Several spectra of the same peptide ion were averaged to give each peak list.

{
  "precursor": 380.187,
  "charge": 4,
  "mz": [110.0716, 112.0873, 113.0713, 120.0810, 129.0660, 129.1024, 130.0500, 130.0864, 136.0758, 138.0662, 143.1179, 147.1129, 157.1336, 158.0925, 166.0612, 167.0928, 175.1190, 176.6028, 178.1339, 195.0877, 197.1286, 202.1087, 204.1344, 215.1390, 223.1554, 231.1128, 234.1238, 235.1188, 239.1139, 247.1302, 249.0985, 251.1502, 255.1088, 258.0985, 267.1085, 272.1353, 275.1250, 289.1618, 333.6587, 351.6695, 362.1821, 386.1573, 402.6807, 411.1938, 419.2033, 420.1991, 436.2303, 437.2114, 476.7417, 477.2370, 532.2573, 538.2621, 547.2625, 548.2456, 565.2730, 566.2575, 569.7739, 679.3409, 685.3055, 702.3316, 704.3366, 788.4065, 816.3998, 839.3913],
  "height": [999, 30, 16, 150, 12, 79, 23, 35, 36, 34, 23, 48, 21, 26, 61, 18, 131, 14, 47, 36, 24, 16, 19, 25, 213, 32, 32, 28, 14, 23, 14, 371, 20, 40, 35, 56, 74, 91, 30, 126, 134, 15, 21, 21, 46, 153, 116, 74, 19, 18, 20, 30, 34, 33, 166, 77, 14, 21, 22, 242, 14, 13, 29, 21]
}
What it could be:
- HLEGEIHHEFNR, 0.99
Formula: C66H96N22O20; Theoretical neutral mass: 1516.7171 Da; Share of listed intensity explained: 82%; Cleavages seen: 10 of 11; Protein's organism: Escherichia coli
Labelled peaks: imm. H = 110.0716 | imm. R-NH3 = 112.0873 | imm. F = 120.0810 | y1-NH3 = 158.0925 | y1 = 175.1190 | a2 = 223.1554 | internal-HE-CO = 239.1139 | internal-HH-CO = 247.1302 | internal-HE-H2O = 249.0985 | b2 = 251.1502 | internal-HE = 267.1085 | y2-NH3 = 272.1353 | internal-HH = 275.1250 | y2 = 289.1618 | y5++ = 351.6695 | b3-H2O = 362.1821 | y6-H2O++ = 411.1938 | b4-H2O = 419.2033 | y6++ = 420.1991 | y3 = 436.2303 | b4 = 437.2114 | y7++ = 476.7417 | b8++ = 477.2370 | y8-H2O++ = 532.2573 | a5 = 538.2621 | y4-H2O = 547.2625 | b5-H2O = 548.2456 | y4 = 565.2730 | b5 = 566.2575 | y9++ = 569.7739 | b6 = 679.3409 | y5-NH3 = 685.3055 | y5 = 702.3316 | a7 = 788.4065 | b7 = 816.3998 | y6 = 839.3913

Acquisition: The material is from Escherichia coli. Fragmentation was carried out by HCD.